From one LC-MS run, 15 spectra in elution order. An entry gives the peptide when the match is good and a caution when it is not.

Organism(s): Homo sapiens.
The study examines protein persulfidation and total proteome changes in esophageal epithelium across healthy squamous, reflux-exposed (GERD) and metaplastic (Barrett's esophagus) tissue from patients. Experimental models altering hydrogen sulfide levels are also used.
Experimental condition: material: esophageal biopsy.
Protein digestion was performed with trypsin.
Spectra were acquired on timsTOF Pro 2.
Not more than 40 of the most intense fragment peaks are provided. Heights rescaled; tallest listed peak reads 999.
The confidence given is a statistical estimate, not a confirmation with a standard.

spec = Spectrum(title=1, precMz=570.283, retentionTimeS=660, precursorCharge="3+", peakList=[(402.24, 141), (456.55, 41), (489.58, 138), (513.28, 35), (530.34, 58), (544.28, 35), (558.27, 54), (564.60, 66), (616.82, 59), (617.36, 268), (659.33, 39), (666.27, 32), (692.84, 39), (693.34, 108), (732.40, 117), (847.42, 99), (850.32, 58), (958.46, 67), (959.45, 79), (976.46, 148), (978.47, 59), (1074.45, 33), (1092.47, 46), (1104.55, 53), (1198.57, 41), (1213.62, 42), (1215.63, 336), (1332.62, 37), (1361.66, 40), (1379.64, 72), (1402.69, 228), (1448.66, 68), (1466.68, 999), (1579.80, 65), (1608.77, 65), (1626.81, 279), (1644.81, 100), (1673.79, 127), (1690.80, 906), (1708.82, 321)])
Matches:
#1 EISM[Oxidation]QKEDDSKNLR	fairly confident, 90%
PTMs: oxidation on M4; Chemical formula: C68H117N21O28S; Theoretical neutral mass: 1707.8098 Da
Fragment ions: 402.24 [y3]; 530.34 [y4]; 732.40 [y6]; 847.42 [y7]; 976.46 [y8]; 1104.55 [y9]; 616.82 [y10++]; 1379.64 [y11]; 1466.68 [y12]; 1579.80 [y13]; 1092.47 [b9]; 958.46 [y8-H2O]; 959.45 [y8-NH3]; 544.28 [y9-NH3++]; 1361.66 [y11-H2O]; 1402.69 [y12-CH4SO]; 1448.66 [y12-H2O]; 1074.45 [b9-H2O]; 564.60 [p-NH3+++]

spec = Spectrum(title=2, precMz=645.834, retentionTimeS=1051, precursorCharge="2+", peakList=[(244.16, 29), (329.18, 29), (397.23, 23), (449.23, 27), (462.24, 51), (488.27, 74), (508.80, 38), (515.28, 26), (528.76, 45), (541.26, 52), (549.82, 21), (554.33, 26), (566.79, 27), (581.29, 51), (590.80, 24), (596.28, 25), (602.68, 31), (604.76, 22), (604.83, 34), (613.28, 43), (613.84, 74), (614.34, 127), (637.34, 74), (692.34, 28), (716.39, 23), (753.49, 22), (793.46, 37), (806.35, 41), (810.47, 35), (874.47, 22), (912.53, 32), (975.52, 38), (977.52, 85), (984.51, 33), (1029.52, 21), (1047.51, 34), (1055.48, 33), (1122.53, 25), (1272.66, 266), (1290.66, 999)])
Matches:
#1 ESVTQIM[Oxidation]KNPK	fairly confident, 90%
PTMs: oxidation on M7; Chemical formula: C54H95N15O19S; Theoretical neutral mass: 1289.6649 Da
Fragment ions: 244.16 [y2]; 874.47 [y7]; 975.52 [y8]; 488.27 [y8++]; 1047.51 [b9]; 1029.52 [b9-H2O]; 613.84 [p-CH4SO++]; 637.34 [p-NH3++]; 1290.66 [p]

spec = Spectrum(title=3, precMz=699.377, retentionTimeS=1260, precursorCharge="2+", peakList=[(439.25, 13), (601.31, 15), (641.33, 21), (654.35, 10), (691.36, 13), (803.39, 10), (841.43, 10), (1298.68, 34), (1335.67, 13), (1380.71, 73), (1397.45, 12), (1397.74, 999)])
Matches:
#1 VPLETNSSARPAR	fairly confident, 90%
PTMs: none; Chemical formula: C58H100N20O20; Theoretical neutral mass: 1396.7423 Da
Fragment ions: 601.31 [y11++]; 1298.68 [y12]; 439.25 [b4]; 654.35 [b6]; 841.43 [y8-NH3]; 641.33 [y12-NH3++]

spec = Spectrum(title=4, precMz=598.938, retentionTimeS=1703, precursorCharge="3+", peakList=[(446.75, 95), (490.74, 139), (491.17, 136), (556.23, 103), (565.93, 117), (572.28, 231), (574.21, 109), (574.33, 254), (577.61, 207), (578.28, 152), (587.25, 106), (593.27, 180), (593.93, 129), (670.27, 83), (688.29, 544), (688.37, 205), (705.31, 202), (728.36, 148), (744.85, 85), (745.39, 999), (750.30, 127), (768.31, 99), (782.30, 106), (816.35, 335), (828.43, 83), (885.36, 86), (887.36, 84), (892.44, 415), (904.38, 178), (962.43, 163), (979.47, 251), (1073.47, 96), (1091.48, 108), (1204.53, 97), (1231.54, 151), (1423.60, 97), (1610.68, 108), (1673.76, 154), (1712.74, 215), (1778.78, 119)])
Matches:
#1 NKSNEDQSM[Oxidation]GNWQIK	confident, 99%
PTMs: oxidation on M9; Chemical formula: C73H115N23O28S; Theoretical neutral mass: 1793.8003 Da
Fragment ions: 574.33 [y4]; 688.37 [y5]; 745.39 [y6]; 892.44 [y7]; 979.47 [y8]; 688.29 [b6]; 816.35 [b7]; 768.31 [b13++]; 962.43 [y8-NH3]; 1204.53 [y10-H2O]; 556.23 [b5-NH3]; 670.27 [b6-H2O]; 885.36 [b8-H2O]; 577.61 [p-CH4SO+++]; 593.27 [p-NH3+++]

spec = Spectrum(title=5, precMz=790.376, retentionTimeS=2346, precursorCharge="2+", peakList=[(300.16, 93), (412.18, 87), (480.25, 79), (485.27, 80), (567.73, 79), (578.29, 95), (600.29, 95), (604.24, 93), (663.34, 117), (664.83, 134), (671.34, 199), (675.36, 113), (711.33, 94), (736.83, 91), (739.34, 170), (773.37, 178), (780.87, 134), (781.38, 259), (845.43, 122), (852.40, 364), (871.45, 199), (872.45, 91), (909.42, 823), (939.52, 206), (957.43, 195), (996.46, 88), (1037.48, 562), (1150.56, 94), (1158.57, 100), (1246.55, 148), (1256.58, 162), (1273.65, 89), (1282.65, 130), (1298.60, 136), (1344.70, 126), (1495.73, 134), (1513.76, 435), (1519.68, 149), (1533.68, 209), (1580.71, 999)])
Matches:
#1 AAADTLQGPM[Oxidation]QAAYR	fairly confident, 90%
PTMs: oxidation on M10; Chemical formula: C66H106N20O23S; Theoretical neutral mass: 1578.7460 Da
Fragment ions: 480.25 [y4]; 852.40 [y7]; 909.42 [y8]; 1037.48 [y9]; 1150.56 [y10]; 671.34 [b7]; 845.43 [y8-CH4SO]; 412.18 [b5-H2O]; 711.33 [b8-NH3]; 781.38 [p-H2O++]

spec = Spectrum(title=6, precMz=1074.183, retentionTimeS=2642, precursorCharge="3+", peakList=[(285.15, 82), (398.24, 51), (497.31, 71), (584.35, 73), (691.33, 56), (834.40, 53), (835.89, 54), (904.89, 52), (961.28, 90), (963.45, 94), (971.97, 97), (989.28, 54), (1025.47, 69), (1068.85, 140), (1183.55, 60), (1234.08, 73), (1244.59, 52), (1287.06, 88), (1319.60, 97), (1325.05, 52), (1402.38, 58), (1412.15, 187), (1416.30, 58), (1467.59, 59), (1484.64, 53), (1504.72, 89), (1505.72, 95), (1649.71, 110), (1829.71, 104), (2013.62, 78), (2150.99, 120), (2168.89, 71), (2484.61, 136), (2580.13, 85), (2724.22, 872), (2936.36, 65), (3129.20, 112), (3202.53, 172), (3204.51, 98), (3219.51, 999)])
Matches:
#1 NVALVSGDTENAKGQGEQGSTGGTNISSTSEPK	tentative, 60%
Fragment ions: 1025.47 [y21++]; 2580.13 [y26]; 2724.22 [y28]; 1412.15 [y29++]; 2936.36 [y30]; 285.15 [b3]; 398.24 [b4]; 497.31 [b5]; 584.35 [b6]; 971.97 [b20++]; 963.45 [b20-NH3++]

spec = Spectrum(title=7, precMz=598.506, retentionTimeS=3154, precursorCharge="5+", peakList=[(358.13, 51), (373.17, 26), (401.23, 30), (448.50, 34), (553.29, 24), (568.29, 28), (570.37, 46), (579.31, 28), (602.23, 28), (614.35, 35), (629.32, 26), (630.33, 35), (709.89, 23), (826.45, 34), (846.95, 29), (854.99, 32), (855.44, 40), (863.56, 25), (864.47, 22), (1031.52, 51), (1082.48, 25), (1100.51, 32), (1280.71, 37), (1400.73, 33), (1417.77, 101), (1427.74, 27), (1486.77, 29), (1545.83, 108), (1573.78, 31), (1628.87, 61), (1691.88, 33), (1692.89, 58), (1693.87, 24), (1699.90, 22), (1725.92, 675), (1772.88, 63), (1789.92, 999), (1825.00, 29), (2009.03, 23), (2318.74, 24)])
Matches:
#1 SLLSNVEGDNAVPM[Oxidation]QHNNRPTQPLKGR	fairly confident, 90%
PTMs: oxidation on M14; Chemical formula: C124H206N42O42S; Theoretical neutral mass: 2987.4996 Da
Fragment ions: 570.37 [y5]; 1280.71 [y11]; 1417.77 [y12]; 1545.83 [y13]; 846.95 [y14++]; 1789.92 [y15]; 630.33 [y16+++]; 614.35 [b6]; 1100.51 [b11]; 1628.87 [y14-CH4SO]; 1725.92 [y15-CH4SO]; 1825.00 [y16-CH4SO]; 358.13 [int GDNA]

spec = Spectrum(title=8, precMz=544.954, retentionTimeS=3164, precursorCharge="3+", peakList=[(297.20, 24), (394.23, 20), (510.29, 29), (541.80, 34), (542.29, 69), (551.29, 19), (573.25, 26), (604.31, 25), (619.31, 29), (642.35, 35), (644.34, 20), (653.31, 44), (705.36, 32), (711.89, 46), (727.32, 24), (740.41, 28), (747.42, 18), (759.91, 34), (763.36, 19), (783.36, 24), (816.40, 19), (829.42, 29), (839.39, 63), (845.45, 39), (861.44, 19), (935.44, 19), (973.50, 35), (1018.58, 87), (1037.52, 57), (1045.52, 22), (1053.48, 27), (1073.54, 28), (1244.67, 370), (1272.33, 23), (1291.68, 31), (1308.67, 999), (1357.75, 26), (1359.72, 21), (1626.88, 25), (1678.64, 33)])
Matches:
#1 GGPLPEPRPLM[Oxidation]AEPR	tentative, 40%
Fragment ions: 829.42 [y7]; 541.80 [y9++]; 1308.67 [y11]; 759.91 [y13++]; 551.29 [b6]

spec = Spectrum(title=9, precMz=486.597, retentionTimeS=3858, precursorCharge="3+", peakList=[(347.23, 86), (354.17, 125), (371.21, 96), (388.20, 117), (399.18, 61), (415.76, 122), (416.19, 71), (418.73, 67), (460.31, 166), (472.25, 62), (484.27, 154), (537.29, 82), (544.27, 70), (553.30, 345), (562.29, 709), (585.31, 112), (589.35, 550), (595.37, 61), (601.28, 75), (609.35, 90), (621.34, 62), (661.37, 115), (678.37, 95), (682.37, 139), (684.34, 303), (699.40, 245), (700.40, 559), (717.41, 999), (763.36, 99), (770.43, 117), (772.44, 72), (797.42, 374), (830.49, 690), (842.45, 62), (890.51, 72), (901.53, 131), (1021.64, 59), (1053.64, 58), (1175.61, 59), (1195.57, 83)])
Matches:
#1 M[Oxidation]KPVPDLVPGNFK	fairly confident, 90%
PTMs: oxidation on M1; Chemical formula: C67H108N16O18S; Theoretical neutral mass: 1456.7748 Da
Fragment ions: 562.29 [y5]; 661.37 [y6]; 472.25 [b4]; 684.34 [b6]; 797.42 [b7]; 416.19 [int PGNF]
Probably co-isolated: AALQELLSK, charge 2, m/z 486.79; its peaks: 347.23 [y3]; 460.31 [y4]; 589.35 [y5]; 717.41 [y6]; 830.49 [y7]

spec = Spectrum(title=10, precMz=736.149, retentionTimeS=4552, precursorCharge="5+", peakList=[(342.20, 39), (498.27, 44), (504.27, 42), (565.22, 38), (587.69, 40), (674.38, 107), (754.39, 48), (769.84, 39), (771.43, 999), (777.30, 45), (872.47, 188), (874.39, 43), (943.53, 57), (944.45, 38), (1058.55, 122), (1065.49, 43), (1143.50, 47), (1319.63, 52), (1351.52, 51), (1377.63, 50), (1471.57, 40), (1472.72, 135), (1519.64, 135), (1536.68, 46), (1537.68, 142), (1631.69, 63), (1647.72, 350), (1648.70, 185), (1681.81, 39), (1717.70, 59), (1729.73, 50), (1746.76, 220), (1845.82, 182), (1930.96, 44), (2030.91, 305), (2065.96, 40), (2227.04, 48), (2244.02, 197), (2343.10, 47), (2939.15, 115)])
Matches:
#1 KNHEEEM[Oxidation]KEFSNQVVGQVNVEM[Oxidation]DATPGIDLTR	fairly confident, 90%
PTMs: oxidation on M7 and oxidation on M22; Chemical formula: C153H246N44O57S2; Theoretical neutral mass: 3675.7145 Da
Fragment ions: 504.27 [y4]; 674.38 [y6]; 771.43 [y7]; 872.47 [y8]; 943.53 [y9]; 1058.55 [y10]; 1930.96 [y18]; 1519.64 [b12]; 1647.72 [b13]; 1746.76 [b14]; 1845.82 [b15]; 2030.91 [b17]; 1065.49 [b18++]; 2244.02 [b19]; 2343.10 [b20]; 754.39 [y7-NH3]; 1729.73 [b14-NH3]; 2227.04 [b19-NH3]; 342.20 [int IDL]

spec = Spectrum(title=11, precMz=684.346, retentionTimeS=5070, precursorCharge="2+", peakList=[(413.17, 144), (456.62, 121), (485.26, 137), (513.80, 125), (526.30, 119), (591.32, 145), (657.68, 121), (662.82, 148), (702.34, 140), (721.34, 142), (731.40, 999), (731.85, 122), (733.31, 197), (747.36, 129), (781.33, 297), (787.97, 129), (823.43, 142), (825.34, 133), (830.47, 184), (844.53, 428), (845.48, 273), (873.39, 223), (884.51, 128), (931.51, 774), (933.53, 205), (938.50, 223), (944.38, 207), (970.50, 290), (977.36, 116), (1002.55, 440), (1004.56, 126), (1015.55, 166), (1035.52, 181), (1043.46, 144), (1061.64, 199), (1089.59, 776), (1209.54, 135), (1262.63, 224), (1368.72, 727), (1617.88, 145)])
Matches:
#1 DYSASINSLLER	fairly confident, 90%
PTMs: none; Chemical formula: C58H94N16O22; Theoretical neutral mass: 1366.6729 Da
Fragment ions: 731.40 [y6]; 931.51 [y8]; 1002.55 [y9]; 1089.59 [y10]; 733.31 [b7-H2O]

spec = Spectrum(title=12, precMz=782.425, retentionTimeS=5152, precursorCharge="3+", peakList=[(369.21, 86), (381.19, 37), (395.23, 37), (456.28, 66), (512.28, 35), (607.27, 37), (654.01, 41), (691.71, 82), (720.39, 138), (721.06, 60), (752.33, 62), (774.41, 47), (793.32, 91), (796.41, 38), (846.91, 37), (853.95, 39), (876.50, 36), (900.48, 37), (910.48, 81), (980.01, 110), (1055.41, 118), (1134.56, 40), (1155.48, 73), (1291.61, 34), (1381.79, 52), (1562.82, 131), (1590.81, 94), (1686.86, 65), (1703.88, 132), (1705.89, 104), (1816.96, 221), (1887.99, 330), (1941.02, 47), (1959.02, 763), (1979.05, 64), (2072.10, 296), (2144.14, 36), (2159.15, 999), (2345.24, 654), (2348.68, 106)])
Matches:
#1 SVSIAALLDVNKEESNKELASK	fairly confident, 90%
PTMs: none; Chemical formula: C100H173N27O37; Theoretical neutral mass: 2344.2486 Da
Fragment ions: 1134.56 [y10]; 1590.81 [y14]; 1703.88 [y15]; 1816.96 [y16]; 1887.99 [y17]; 1959.02 [y18]; 980.01 [y18++]; 2072.10 [y19]; 2159.15 [y20]; 720.39 [y20+++]; 1686.86 [y15-NH3]; 900.48 [y16-NH3++]; 1941.02 [y18-H2O]; 369.21 [b4-H2O]; 2345.24 [p]

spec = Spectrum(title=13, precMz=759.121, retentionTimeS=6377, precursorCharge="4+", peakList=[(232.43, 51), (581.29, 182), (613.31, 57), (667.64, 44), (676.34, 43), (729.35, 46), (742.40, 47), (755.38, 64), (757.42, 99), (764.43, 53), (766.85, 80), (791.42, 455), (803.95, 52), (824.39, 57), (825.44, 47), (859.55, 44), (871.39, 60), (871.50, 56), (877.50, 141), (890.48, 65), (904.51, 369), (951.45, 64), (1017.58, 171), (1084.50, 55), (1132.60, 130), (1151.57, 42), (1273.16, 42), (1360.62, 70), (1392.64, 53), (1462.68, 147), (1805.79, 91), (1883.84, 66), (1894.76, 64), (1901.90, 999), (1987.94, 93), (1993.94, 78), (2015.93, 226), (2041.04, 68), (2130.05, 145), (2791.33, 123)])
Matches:
#1 FNRYPLIIDPSGQATEFIM[Oxidation]NEYKDR	fairly confident, 90%
PTMs: oxidation on M19; Chemical formula: C136H205N35O42S; Theoretical neutral mass: 3032.4702 Da
Fragment ions: 824.39 [y6]; 1084.50 [y8]; 1360.62 [y10]; 766.85 [y12++]; 1901.90 [y16]; 951.45 [y16++]; 581.29 [b4]; 791.42 [b6]; 904.51 [b7]; 1017.58 [b8]; 1132.60 [b9]; 1883.84 [y16-H2O]; 742.40 [b13-H2O++]

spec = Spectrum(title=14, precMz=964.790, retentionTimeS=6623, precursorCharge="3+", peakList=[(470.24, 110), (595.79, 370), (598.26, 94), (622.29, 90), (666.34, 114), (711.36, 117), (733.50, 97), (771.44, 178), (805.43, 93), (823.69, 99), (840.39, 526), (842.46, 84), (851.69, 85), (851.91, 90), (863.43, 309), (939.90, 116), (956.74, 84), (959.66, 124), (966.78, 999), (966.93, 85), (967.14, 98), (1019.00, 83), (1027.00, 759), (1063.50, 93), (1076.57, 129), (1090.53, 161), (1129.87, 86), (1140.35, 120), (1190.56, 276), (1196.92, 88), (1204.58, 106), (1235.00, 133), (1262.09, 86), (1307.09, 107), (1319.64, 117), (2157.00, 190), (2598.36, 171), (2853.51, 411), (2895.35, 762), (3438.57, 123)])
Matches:
#1 ELEPELEPGPGPGSALEPGEEFEIVDR	tentative, 60%
Fragment ions: 1190.56 [y10]; 595.79 [y10++]; 1027.00 [y20++]; 598.26 [b5]; 711.36 [b6]; 840.39 [b7]

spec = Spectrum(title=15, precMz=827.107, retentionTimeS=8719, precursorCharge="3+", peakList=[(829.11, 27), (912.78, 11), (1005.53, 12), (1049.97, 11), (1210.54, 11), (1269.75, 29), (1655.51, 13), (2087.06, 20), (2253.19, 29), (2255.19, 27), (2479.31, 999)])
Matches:
#1 LLDEDHTGTVEFKEFLVLVFK	tentative, 60%
Fragment ions: 1269.75 [y10]; 2253.19 [y19]; 1210.54 [b11]; 2087.06 [b18]; 2479.31 [p]